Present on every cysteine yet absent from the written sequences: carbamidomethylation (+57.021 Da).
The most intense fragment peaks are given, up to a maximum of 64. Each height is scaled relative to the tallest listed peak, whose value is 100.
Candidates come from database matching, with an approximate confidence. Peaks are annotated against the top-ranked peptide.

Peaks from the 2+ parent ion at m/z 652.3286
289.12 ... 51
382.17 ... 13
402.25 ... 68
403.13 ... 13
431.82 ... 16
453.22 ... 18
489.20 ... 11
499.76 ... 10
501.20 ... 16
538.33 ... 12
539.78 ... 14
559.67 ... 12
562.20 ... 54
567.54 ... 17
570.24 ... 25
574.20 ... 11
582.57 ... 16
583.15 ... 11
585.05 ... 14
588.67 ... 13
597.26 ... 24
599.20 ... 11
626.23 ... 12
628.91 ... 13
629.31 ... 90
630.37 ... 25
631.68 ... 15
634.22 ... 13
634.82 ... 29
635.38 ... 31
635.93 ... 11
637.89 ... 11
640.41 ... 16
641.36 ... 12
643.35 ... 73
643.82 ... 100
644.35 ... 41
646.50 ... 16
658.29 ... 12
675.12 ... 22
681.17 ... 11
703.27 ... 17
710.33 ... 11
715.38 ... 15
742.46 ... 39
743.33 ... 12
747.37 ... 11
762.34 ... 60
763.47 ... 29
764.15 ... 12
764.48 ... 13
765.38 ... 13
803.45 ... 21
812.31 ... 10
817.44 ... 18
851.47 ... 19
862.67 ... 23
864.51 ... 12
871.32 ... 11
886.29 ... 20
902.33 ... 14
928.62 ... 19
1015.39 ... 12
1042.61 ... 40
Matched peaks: 289.12 is y2, 402.25 is y3, 501.20 is y4, 629.31 is y5, 742.46 is y6, 928.62 is y7, 1042.61 is y8, 562.20 is b4, 803.45 is b6, 902.33 is b7, 658.29 is b5-NH3, 643.35 is precursor-H2O++, 403.13 is y3 iso1, 630.37 is y5 iso1, 743.33 is y6 iso1
Proposed peptide: CTNWLQVLNR
Match confidence: 0.99
Chemical formula: C56H90N18O16S; Theoretical neutral mass: 1302.6503 Da; Protein match: Arp2/3 complex 34 kDa subunit (AB1Y20_023017, A0AB34JCU1)

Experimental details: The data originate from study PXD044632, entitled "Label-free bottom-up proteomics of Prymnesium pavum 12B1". Species of origin: Prymnesium parvum. Peptides were generated by digestion with trypsin. How were the spectra acquired? On Orbitrap Fusion, using CID. MS2 resolution: low (0.5 m/z tolerance).